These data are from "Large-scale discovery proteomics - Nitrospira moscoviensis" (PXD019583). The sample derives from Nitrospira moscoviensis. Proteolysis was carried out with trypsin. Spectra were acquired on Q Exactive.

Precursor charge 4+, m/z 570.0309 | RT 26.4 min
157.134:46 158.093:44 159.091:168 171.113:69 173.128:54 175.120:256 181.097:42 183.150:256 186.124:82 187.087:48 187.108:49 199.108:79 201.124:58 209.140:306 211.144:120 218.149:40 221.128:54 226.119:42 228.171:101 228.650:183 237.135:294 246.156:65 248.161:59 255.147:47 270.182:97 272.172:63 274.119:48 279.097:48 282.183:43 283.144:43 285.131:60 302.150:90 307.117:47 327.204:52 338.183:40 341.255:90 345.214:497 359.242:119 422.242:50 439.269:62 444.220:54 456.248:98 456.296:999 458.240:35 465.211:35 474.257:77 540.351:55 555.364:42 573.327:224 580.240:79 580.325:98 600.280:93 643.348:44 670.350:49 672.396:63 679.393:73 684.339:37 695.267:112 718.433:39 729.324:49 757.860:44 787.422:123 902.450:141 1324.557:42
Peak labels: 175.120 (y(1) +R); 246.156 (y(2) +A); 359.242 (y(3) +L); 456.296 (y(4) +P); 228.650 (y(4)++); 555.364 (y(5) +V); 718.433 (y(6) +Y); 237.135 (b(2) +HV); 338.183 (b(3) +T); 600.280 (b(5) +FD); 729.324 (b(6) +E); 158.093 (y(1)-NH3); 439.269 (y(4)-NH3); 209.140 (a(2)); 173.128 (internal VT-CO); 183.150 (internal PL-CO); 186.124 (internal GK); 201.124 (internal VT); 211.144 (internal PL); 279.097 (internal DY); 282.183 (internal PLA); 159.091 (imm W)
Proposed sequence: HVTFDEQTGKDWDYVPLAR
Certainty: high
Alternatives: none close
Calculated monoisotopic mass: 2276.0862 Da
Error: +3.6 ppm
Bond coverage: 10 of 18
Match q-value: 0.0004
Measured neutral mass: 2276.094 Da